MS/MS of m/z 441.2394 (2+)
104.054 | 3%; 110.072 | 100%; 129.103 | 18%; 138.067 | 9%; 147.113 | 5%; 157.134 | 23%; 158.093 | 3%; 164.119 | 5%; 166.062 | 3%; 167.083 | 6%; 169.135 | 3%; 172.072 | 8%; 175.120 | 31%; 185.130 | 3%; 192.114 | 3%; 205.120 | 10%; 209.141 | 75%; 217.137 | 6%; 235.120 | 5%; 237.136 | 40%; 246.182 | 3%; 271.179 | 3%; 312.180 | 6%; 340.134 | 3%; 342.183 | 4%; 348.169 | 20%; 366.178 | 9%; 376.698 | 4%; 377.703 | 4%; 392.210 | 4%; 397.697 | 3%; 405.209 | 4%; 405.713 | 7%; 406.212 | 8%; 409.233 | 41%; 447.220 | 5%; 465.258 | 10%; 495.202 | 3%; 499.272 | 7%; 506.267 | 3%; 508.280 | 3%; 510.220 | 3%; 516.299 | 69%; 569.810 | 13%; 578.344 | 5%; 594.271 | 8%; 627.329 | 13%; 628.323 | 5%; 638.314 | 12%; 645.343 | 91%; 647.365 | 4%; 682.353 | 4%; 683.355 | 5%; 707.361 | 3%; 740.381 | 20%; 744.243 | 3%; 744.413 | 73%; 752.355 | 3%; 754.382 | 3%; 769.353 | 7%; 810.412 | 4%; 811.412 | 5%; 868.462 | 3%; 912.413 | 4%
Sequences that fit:
#1 HVEPMLR, probability 99%
PTMs: none
Elemental formula: C38H64N12O10S
Calculated monoisotopic mass: 880.4589 Da
Intensity explained: 63%
Bonds covered: 5 of 6
Protein: 2-oxoacid:acceptor oxidoreductase subunit alpha (C3Y92_08655, A0A4P6HJK0)
Location: 324-330
Measured neutral mass: 880.464 Da
Order not fixed by the main ion series: P4-M5
Fragment assignments:
104.054 | 3% = imm(M); 110.072 | 100% = imm(H); 129.103 | 18% = n/a; 138.067 | 9% = n/a; 147.113 | 5% = n/a; 157.134 | 23% = n/a; 158.093 | 3% = y1-NH3+; 164.119 | 5% = n/a; 166.062 | 3% = n/a; 167.083 | 6% = n/a; 169.135 | 3% = n/a; 172.072 | 8% = n/a; 175.120 | 31% = y1+; 185.130 | 3% = n/a; 192.114 | 3% = n/a; 205.120 | 10% = n/a; 209.141 | 75% = a2+; 217.137 | 6% = n/a; 235.120 | 5% = n/a; 237.136 | 40% = b2+; 246.182 | 3% = n/a; 271.179 | 3% = y2-NH3+; 312.180 | 6% = n/a; 340.134 | 3% = n/a; 342.183 | 4% = n/a; 348.169 | 20% = b3-H2O+; 366.178 | 9% = b3+; 376.698 | 4% = n/a; 377.703 | 4% = n/a; 392.210 | 4% = n/a; 397.697 | 3% = n/a; 405.209 | 4% = n/a; 405.713 | 7% = n/a; 406.212 | 8% = n/a; 409.233 | 41% = n/a; 447.220 | 5% = n/a; 465.258 | 10% = n/a; 495.202 | 3% = n/a; 499.272 | 7% = y4-NH3+; 506.267 | 3% = n/a; 508.280 | 3% = n/a; 510.220 | 3% = n/a; 516.299 | 69% = y4+; 569.810 | 13% = n/a; 578.344 | 5% = n/a; 594.271 | 8% = b5+; 627.329 | 13% = y5-H2O+; 628.323 | 5% = n/a; 638.314 | 12% = n/a; 645.343 | 91% = y5+; 647.365 | 4% = n/a; 682.353 | 4% = n/a; 683.355 | 5% = n/a; 707.361 | 3% = b6+; 740.381 | 20% = n/a; 744.243 | 3% = n/a; 744.413 | 73% = y6+; 752.355 | 3% = n/a; 754.382 | 3% = n/a; 769.353 | 7% = n/a; 810.412 | 4% = n/a; 811.412 | 5% = n/a; 868.462 | 3% = n/a; 912.413 | 4% = n/a

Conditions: The sample: material: cells; genotype: wild type; treatment: electron donor: ethanol; dose: 20 mM; medium: sulfate basal medium with cobalt and vitamin B12; time: mid-exponential phase. The protein sample was treated with trypsin for digestion. Mass spectrometer Orbitrap Exploris 480, fragmentation HCD.